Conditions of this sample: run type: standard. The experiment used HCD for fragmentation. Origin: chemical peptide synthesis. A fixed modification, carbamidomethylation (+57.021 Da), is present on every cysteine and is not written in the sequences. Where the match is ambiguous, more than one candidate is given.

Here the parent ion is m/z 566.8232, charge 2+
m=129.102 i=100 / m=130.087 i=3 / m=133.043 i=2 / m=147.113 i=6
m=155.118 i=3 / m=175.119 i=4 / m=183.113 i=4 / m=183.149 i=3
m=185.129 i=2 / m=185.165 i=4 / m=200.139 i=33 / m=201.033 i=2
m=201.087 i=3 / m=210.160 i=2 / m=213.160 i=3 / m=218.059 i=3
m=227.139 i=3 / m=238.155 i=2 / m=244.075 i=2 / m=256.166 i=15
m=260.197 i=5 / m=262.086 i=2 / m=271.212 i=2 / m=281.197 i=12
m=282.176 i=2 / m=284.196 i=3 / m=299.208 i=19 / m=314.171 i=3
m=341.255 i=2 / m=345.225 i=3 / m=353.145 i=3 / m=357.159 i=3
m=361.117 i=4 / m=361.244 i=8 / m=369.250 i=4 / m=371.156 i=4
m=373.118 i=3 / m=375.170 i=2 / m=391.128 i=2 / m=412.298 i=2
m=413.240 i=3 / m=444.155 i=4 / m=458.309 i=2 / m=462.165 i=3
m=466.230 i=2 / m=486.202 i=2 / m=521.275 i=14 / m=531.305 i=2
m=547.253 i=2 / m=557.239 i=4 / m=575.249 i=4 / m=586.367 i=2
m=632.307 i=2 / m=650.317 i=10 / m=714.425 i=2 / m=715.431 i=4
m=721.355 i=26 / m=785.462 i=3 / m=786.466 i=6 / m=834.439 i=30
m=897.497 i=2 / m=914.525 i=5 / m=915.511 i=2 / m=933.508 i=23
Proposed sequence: AKVIAECTLK
Confidence: high
Could also be: none in contention
Formula: C49H89N13O15S
Error: -0.3 ppm
Backbone bonds with an ion: 9 of 9
Measured neutral mass: 1131.632 Da
Order not fixed by the main ion series: none
Assignments: 147.113 [y(1)], 260.197 [y(2)], 361.244 [y(3)], 521.275 [y(4)], 650.317 [y(5)], 721.355 [y(6)], 834.439 [y(7)], 933.508 [y(8)], 531.305 [y(9)^2+], 200.139 [b(2)], 299.208 [b(3)], 129.102 [y(1)-H2O], 130.087 [y(1)-NH3], 632.307 [y(5)-H2O], 183.113 [b(2)-NH3], 281.197 [b(3)-H2O], 271.212 [a(3)], 185.129 [internal IA], 185.165 [internal VI-CO], 201.087 [internal AE], 213.160 [internal VI], 244.075 [internal CT-H2O], 262.086 [internal CT], 284.196 [internal VIA], 314.171 [internal IAE], 341.255 [internal KVI], 357.159 [internal CTL-H2O], 361.117 [internal AEC], 373.118 [internal ECT-H2O], 375.170 [internal CTL], 391.128 [internal ECT], 413.240 [internal VIAE], 462.165 [internal AECT], 133.043 [C(cam) immonium]